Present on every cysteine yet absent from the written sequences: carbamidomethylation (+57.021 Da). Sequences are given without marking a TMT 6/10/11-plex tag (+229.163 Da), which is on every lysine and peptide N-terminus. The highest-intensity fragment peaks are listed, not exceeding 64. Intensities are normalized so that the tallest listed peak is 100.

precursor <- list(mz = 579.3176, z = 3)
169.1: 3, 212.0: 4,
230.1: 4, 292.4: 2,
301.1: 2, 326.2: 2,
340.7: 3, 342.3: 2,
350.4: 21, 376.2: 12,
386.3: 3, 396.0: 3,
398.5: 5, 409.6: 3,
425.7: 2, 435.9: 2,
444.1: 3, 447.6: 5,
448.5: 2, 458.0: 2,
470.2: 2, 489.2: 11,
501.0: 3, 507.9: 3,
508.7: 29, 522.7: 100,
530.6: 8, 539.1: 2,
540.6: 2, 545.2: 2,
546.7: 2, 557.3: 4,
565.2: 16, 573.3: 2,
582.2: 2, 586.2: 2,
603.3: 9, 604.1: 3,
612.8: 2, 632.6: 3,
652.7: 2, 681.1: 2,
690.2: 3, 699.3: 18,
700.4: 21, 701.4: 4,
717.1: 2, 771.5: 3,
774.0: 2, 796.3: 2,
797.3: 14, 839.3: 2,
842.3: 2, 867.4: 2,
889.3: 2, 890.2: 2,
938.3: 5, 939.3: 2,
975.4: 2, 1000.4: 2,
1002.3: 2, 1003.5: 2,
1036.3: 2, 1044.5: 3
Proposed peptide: ALST[Phospho]DPAAPNLK (0.55); or ALS[Phospho]TDPAAPNLK (0.45)
Labelled peaks, taking the likeliest candidate: 376.2 (y1); 489.2 (y2); 603.3 (y3); 700.4 (y4); 771.5 (y5); 301.1 (b1); 797.3 (b5); 447.6 (b6^2+); 1036.3 (b8); 699.3 (b5-H3PO4); 796.3 (b6-H3PO4); 867.4 (b7-H3PO4); 350.4 (b5-H3PO4^2+ or y4^2+); 701.4 (y4 isotope)

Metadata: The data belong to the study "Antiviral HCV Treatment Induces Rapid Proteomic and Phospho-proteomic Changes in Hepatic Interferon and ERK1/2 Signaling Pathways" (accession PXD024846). The specimen is from Homo sapiens. Experimental condition: material: liver biopsy; clinical group: chronic hepatitis C virus infection; treatment: before and after direct-acting antiviral therapy mixed in TMT plex. Measured on Orbitrap Fusion. Expect fragment mass errors of up to 0.5 m/z.